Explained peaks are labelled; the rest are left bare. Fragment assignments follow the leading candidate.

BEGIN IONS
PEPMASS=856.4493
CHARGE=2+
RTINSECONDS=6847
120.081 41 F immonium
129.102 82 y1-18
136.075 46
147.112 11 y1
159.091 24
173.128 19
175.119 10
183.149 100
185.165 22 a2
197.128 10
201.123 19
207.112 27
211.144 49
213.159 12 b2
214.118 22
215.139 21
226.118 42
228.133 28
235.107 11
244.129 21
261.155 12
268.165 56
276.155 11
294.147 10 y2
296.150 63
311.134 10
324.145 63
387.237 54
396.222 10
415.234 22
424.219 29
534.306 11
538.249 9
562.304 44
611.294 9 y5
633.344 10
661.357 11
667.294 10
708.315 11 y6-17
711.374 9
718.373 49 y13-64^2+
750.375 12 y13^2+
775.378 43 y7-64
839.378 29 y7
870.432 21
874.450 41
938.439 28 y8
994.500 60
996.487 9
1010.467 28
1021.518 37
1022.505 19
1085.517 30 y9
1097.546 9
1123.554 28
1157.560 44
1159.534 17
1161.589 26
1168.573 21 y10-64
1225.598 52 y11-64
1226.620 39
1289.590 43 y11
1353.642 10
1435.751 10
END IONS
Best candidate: LVPLGFFVNNAM[+15.9949]VM[+15.9949]K
Certainty: 90%
Molecular formula: C79H126N18O20S2
Calculated monoisotopic mass: 1710.8837 Da
Error: +0.2 ppm
Backbone bonds with an ion: 8 of 14
From protein: Uncharacterized protein (MEDL_47722, A0A8S3TN38)
Protein positions: 401-415

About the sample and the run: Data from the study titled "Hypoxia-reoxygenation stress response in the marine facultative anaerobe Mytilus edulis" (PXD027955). Sample organism: Mytilus edulis. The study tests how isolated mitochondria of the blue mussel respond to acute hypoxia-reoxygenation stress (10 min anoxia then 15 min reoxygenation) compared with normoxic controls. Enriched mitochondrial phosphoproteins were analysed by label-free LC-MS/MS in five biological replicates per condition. The sample: material: digestive gland mitochondria; extract: phosphoprotein enrichment; treatment: normoxic control. enzyme=trypsin. Tandem mass spectra were obtained on Q Exactive.